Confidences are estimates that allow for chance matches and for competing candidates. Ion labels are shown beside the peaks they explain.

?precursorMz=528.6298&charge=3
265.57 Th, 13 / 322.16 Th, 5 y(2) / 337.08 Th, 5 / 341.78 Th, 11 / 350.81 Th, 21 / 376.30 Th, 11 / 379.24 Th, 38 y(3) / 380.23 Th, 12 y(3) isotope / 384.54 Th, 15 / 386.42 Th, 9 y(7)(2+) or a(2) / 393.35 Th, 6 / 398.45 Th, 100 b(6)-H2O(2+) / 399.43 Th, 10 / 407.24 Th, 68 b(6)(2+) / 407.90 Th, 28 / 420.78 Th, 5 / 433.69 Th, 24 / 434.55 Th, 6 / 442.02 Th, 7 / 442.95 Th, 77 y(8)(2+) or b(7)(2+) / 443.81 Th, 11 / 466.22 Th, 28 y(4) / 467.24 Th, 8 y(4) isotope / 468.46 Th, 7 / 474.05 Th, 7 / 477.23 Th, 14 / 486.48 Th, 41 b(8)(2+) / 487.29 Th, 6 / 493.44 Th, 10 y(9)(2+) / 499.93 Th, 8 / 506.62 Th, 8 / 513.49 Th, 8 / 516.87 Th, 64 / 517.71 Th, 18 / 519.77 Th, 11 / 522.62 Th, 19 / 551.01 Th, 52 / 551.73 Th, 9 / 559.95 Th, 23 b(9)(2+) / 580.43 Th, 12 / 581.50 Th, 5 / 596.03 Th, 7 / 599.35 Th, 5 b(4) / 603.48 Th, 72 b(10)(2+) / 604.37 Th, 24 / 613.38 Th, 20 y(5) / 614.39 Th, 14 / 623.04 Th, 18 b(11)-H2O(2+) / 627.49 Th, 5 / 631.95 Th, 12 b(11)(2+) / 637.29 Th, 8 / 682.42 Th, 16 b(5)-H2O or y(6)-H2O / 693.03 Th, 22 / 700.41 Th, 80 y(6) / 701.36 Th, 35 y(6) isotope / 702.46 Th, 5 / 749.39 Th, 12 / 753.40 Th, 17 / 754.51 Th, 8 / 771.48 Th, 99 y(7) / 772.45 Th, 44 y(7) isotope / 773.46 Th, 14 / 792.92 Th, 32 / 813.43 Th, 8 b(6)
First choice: [TMT6plex]-LAANTIASFSGFR
Estimated confidence: almost certain
Modified residues: a TMT 6/10/11-plex tag on the N-terminus; Formula: C69[13C]4H115N18[15N]O20; Error: +0.3 ppm; Matched intensity: 58%; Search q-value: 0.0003; From protein: Transmembrane protein 200A (TMEM200A, Q86VY9); Stretches of unproven order: L1-N4, T5-I6, F12-R13

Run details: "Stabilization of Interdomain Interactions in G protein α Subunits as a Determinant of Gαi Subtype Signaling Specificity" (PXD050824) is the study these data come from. The sample comes from Homo sapiens. The peptides come from proteins digested with trypsin. Fragmentation: CID; instrument: Orbitrap Fusion. Fragment masses are of low resolution, good to about 0.5 m/z.